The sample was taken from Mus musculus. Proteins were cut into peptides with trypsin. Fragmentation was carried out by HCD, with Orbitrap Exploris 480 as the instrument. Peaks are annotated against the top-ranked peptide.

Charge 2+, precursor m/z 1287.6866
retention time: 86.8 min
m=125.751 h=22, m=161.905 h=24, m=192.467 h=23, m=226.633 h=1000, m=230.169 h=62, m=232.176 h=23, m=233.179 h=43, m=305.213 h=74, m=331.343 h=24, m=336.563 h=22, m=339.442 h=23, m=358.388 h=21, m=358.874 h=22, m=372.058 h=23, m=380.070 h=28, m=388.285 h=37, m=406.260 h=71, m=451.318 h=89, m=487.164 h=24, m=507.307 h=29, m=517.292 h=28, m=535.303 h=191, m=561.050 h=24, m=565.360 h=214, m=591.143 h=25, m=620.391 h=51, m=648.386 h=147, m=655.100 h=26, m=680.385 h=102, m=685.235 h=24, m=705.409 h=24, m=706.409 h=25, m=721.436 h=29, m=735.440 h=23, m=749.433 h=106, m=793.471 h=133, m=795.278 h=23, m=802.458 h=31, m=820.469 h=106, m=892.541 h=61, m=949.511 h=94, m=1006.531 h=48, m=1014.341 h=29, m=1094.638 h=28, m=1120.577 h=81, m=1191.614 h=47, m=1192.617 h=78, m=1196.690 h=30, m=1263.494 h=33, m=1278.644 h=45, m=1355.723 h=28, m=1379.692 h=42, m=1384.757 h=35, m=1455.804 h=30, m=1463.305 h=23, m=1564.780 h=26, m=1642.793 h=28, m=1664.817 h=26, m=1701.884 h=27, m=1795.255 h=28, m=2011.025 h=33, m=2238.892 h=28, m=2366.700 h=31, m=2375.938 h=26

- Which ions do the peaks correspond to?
  451.318 is y1 +K[TMTpro] | 565.360 is y2 +N | 680.385 is y3 +D | 793.471 is y4 +I | 892.541 is y5 +V | 1094.638 is y7 +TT | 406.260 is b1 +[TMTpro]-T | 535.303 is b2 +E | 648.386 is b3 +I | 749.433 is b4 +T | 820.469 is b5 +A | 949.511 is b6 +E | 1006.531 is b7 +G | 1120.577 is b8 +N | 1191.614 is b9 +A | 1278.644 is b10 +S | 1379.692 is b11 +T | 517.292 is b2-H2O | 802.458 is b5-H2O | 1664.817 is b14-H2O | 507.307 is a2 | 620.391 is a3 | 721.436 is a4 | 305.213 is whole tag

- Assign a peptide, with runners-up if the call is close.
  [TMTpro]-TEITAEGNASTTTTVIDNK[TMTpro] (99%)

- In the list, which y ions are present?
  y1, y2, y3, y4, y5 and y7.

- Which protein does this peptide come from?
  Triadin (Trdn, E9Q9K5), residues 2 to 20.

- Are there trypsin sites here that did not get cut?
  No, none.